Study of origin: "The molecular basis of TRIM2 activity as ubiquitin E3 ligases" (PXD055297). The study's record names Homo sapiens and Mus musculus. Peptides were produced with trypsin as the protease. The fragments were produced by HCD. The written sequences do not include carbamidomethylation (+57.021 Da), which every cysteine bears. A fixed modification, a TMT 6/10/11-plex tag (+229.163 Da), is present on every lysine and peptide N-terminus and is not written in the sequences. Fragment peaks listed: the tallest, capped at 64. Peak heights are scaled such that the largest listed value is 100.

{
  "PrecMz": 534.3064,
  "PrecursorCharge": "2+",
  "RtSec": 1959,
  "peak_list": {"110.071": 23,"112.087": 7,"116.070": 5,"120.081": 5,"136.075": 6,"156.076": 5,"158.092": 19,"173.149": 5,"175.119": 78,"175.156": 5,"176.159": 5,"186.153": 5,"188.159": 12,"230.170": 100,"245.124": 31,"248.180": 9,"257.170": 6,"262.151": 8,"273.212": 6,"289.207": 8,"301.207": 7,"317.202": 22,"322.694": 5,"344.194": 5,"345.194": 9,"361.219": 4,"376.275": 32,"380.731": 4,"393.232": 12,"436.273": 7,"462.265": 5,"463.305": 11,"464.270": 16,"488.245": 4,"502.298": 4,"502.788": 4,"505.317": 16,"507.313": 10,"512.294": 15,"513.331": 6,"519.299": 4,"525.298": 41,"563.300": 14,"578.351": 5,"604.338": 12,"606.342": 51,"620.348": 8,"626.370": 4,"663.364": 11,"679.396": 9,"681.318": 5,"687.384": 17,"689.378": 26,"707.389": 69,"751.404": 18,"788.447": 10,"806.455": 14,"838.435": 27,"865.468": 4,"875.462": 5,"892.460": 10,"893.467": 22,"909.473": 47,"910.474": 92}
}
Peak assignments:
imm R-NH3	112.087
imm F	120.081
y1-NH3	158.092
y1	175.119
tag ion	230.170
y2-NH3	245.124
y2	262.151
a1	289.207
b1	317.202
y3-NH3	344.194
y3	361.219
a2	436.273
y4	462.265
b2	464.270
a3	507.313
precursor-H2O(2+)	525.298
a4	578.351
y6	604.338
b4	606.342
a5	679.396
b5-H2O	689.378
b5	707.389
y7	751.404
b6-H2O	788.447
b6	806.455
Peptide: SFAATVSR - 99%
Formula: C44[13C]4H79N12[15N]O14; Intensity explained: 54%; From protein: E3 ubiquitin-protein ligase UBR4 (Ubr4, A2AN08); Neutral mass: 1066.598 Da